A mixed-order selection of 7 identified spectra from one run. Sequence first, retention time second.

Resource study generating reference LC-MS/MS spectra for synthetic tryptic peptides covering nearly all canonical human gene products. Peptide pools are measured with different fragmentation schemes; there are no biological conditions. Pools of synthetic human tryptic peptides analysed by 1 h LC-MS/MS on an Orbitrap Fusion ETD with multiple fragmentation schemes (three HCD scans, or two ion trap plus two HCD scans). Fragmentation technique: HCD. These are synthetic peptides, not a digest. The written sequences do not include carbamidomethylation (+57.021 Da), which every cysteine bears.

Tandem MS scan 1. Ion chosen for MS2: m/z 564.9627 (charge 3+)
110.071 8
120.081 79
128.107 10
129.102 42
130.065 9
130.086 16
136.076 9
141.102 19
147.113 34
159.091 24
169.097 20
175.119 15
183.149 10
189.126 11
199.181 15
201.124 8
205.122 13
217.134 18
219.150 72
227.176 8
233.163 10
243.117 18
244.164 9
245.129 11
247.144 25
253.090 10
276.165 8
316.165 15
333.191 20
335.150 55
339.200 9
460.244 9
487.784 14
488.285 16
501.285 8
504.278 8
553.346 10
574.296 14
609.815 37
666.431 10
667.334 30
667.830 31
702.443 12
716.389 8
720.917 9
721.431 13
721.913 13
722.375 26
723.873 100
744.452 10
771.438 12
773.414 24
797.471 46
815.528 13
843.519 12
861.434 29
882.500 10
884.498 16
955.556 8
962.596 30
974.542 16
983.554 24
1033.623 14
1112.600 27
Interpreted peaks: y(1) +R = 175.119; y(2) +C = 335.150; y(7)^2+ = 460.244; y(9)^2+ +LD = 574.296; y(10)^2+ +A = 609.815; y(11)^2+ +D = 667.334; y(12)^2+ +L = 723.873; y(13)^2+ +V = 773.414; b(2) +FV = 247.144; b(10)-H2O = 1112.600; a(2) = 219.150; immonium F = 120.081; y(11)^2+ 13C = 667.830
Interpretation: FVLDALDRSIIDCR (very strong)
RT (min): 55.3

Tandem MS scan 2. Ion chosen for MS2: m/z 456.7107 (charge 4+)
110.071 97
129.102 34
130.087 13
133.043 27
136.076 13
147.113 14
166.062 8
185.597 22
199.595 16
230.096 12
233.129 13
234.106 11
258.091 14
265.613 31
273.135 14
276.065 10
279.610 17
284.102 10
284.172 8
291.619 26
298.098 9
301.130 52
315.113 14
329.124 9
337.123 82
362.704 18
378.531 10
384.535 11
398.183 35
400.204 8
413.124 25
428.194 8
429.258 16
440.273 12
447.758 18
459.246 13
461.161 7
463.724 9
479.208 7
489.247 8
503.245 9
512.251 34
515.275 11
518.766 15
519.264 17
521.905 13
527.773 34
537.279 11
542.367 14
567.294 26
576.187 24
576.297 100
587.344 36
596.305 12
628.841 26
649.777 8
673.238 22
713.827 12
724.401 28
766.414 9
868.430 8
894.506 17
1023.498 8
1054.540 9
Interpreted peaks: y(1) +K = 147.113; y(2) +H = 284.172; y(3) +R = 440.273; y(4) +F = 587.344; y(5) +H = 724.401; y(5)^2+ = 362.704; y(7) +GL = 894.506; y(7)^2+ = 447.758; y(8) +C = 1054.540; y(8)^2+ = 527.773; y(9)^2+ +P = 576.297; y(9)^3+ = 384.535; y(11)^2+ +CD = 713.827; y(12)^3+ +H = 521.905; b(3) +PYH = 398.183; b(3)^2+ = 199.595; b(4)^2+ +C = 279.610; b(5) +D = 673.238; b(5)^2+ = 337.123; y(1)-H2O = 129.102; y(1)-NH3 = 130.087; y(8)-NH3^2+ = 519.264; a(2) = 233.129; internal-PC-CO = 230.096; internal-PC = 258.091; internal-YH-CO = 273.135; internal-CD = 276.065; internal-HC = 298.098; internal-YH = 301.130; internal-PCG = 315.113; internal-HCD = 413.124; internal-PCGL = 428.194; internal-YHC = 461.161; internal-YHCD = 576.187; immonium H = 110.071; immonium C(cam) = 133.043; immonium Y = 136.076
Interpretation: PYHCDPCGLHFRHK (very strong)
RT (min): 16.8

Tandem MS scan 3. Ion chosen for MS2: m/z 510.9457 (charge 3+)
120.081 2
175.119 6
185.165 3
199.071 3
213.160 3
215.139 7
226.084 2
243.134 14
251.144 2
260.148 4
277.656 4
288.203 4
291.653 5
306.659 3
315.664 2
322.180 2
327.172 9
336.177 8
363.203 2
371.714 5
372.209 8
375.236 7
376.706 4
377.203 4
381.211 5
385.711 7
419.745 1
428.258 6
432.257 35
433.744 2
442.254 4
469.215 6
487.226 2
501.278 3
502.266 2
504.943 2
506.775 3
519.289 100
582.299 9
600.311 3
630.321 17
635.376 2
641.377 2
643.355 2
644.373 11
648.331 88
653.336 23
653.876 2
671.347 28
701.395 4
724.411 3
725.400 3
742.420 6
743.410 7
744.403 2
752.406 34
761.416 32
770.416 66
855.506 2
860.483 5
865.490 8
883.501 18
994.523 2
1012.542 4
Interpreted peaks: y(1) +R = 175.119; y(2) +L = 288.203; y(3) +S = 375.236; y(4) +G = 432.257; y(5) +S = 519.289; y(5)^2+ = 260.148; y(6) +E = 648.331; y(7) +L = 761.416; y(7)^2+ = 381.211; y(8) +V = 860.483; y(12)^2+ = 644.373; y(13)^2+ +N = 701.395; b(4) = 487.226; b(5) +I = 600.311; b(6) +A = 671.347; b(6)^2+ = 336.177; b(7) +V = 770.416; b(7)^2+ = 385.711; b(8) +L = 883.501; b(8)^2+ = 442.254; b(9) +E = 1012.542; b(9)^2+ = 506.775; y(5)-H2O = 501.278; y(5)-NH3 = 502.266; y(5)-H2O^2+ = 251.144; y(6)-H2O = 630.321; y(6)-H2O^2+ = 315.664; y(7)-H2O = 743.410; y(7)-H2O^2+ = 372.209; b(2)-H2O = 226.084; b(4)-H2O = 469.215; b(5)-H2O = 582.299; b(5)-H2O^2+ = 291.653; b(6)-H2O = 653.336; b(6)-H2O^2+ = 327.172; b(7)-H2O = 752.406; b(7)-H2O^2+ = 376.706; b(8)-H2O = 865.490; b(8)-NH3^2+ = 433.744; b(9)-H2O = 994.523; a(6) = 643.355; a(7) = 742.420; a(8) = 855.506; parent-H2O^3+ = 504.943; internal-VL-CO = 185.165; internal-VL = 213.160; internal-LE-CO = 215.139; internal-LE = 243.134
Interpretation: ENSRIAVLESGSLR (very strong)
RT (min): 31.4

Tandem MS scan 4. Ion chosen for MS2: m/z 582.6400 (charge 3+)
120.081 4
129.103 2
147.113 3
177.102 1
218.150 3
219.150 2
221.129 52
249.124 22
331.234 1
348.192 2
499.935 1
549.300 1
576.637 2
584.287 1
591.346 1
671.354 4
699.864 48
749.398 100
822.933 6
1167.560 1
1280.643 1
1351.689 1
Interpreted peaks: y(1) +K = 147.113; y(2) +A = 218.150; y(3) +L = 331.234; y(11)^2+ = 671.354; y(12)^2+ +G = 699.864; y(13)^2+ +V = 749.398; y(13)^3+ = 499.935; y(14)^2+ +F = 822.933; b(2) +TF = 249.124; b(3) +V = 348.192; b(10) = 1167.560; b(10)^2+ = 584.287; y(1)-H2O = 129.103; a(2) = 221.129; parent-H2O^3+ = 576.637; immonium F = 120.081
Interpretation: TFVGCAVREFTFLAK (very strong)
RT (min): 49.8

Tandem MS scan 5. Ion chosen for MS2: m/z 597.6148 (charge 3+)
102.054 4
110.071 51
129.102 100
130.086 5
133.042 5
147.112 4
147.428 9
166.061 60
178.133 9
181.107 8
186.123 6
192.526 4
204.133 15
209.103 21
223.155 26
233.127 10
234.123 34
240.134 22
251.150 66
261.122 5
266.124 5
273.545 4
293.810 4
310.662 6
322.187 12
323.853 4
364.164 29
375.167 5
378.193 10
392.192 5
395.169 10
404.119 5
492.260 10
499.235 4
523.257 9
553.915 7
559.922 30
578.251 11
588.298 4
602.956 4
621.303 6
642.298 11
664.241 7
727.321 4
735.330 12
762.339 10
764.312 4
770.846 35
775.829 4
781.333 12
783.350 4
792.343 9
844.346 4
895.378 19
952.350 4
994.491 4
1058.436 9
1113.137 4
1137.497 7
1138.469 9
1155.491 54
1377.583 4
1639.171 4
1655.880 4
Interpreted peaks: y(1) +K = 147.112; y(2) +G = 204.133; y(3) +C = 364.164; y(4) +K = 492.260; y(5) +E = 621.303; y(6) +C = 781.333; y(7) +N = 895.378; y(8) +Y = 1058.436; y(9) +P = 1155.491; y(9)^2+ = 578.251; y(10)^2+ +K = 642.298; y(12)^2+ +GE = 735.330; y(13)^2+ +A = 770.846; y(14)^3+ +H = 559.922; b(2) +IH = 251.150; b(3) +A = 322.187; y(1)-H2O = 129.102; y(1)-NH3 = 130.086; y(2)-H2O = 186.123; y(6)-NH3 = 764.312; y(9)-NH3 = 1138.469; y(13)-NH3^2+ = 762.339; a(2) = 223.155; internal-HA-CO = 181.107; internal-HA = 209.103; internal-PY-CO = 233.127; internal-PY = 261.122; internal-HAG = 266.124; internal-PYN = 375.167; internal-HAGE = 395.169; internal-PYNCE = 664.241; immonium E = 102.054; immonium H = 110.071; immonium C(cam) = 133.042
Interpretation: IHAGEKPYNCEKCGK (very strong)
RT (min): 10.4

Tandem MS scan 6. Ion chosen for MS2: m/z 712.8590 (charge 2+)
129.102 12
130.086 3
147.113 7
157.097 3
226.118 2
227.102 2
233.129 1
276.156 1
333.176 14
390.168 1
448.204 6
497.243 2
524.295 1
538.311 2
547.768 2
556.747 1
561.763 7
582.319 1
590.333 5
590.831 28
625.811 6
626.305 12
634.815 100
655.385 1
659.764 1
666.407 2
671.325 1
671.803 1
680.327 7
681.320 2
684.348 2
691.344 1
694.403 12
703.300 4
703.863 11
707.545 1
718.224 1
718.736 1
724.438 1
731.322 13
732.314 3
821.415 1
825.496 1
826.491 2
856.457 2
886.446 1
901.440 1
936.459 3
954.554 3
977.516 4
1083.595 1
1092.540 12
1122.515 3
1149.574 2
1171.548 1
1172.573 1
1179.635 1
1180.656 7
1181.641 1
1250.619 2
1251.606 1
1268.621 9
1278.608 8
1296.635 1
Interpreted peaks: y(1) +K = 147.113; y(2) +E = 276.156; y(3) +G = 333.176; y(4) +D = 448.204; y(7) +PGE = 731.322; y(9) +GL = 901.440; y(13) = 1268.621; y(13)^2+ = 634.815; y(14)^2+ +V = 684.348; b(2) +GV = 157.097; b(6) = 524.295; b(8) +GL = 694.403; b(11) +PGE = 977.516; b(12) +D = 1092.540; b(13) +G = 1149.574; b(14) +E = 1278.608; y(1)-NH3 = 130.086; y(13)-H2O = 1250.619; y(13)-NH3 = 1251.606; y(13)-H2O^2+ = 625.811; y(13)-NH3^2+ = 626.305; a(2) = 129.102; a(8) = 666.407; parent-H2O^2+ = 703.863; internal-PGGRGL = 538.311
Interpretation: GVPGGRGLPGEDGEK (very strong)
RT (min): 20.2

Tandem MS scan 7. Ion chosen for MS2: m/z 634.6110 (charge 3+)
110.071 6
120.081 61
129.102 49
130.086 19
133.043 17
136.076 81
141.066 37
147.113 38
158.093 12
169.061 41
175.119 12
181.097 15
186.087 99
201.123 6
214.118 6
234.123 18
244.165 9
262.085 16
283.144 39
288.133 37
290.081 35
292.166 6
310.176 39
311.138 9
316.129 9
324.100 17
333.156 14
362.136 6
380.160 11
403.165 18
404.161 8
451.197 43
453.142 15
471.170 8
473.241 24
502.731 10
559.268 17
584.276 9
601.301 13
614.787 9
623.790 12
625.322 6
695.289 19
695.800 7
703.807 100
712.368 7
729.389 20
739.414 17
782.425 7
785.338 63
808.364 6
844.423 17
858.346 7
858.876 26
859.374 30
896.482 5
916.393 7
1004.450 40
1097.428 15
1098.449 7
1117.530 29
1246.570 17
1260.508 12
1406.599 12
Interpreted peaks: y(1) +K = 147.113; y(2) +Y = 310.176; y(3) +Y = 473.241; y(4) +Q = 601.301; y(5) +K = 729.389; y(6) +D = 844.423; y(7) +C = 1004.450; y(7)^2+ = 502.731; y(8) +L = 1117.530; y(8)^2+ = 559.268; y(9) +E = 1246.570; y(9)^2+ = 623.790; y(10) +C = 1406.599; y(10)^2+ = 703.807; y(11)^2+ +Y = 785.338; y(12)^2+ +F = 858.876; b(2) +AN = 186.087; b(3) +F = 333.156; y(1)-H2O = 129.102; y(1)-NH3 = 130.086; y(2)-H2O = 292.166; y(4)-NH3 = 584.276; y(5)-NH3 = 712.368; y(9)-H2O^2+ = 614.787; y(10)-NH3^2+ = 695.289; b(2)-NH3 = 169.061; b(3)-NH3 = 316.129; a(2) = 158.093; internal-CE-CO = 262.085; internal-FY-CO = 283.144; internal-CE = 290.081; internal-FY = 311.138; internal-YC = 324.100; internal-CEL = 403.165; internal-CDK = 404.161; internal-YCE = 453.142; internal-FYC = 471.170; immonium F = 120.081; immonium C(cam) = 133.043; immonium Y = 136.076; y(12)^2+ 13C = 859.374
Interpretation: ANFYCELCDKQYYK (very strong)
RT (min): 33.1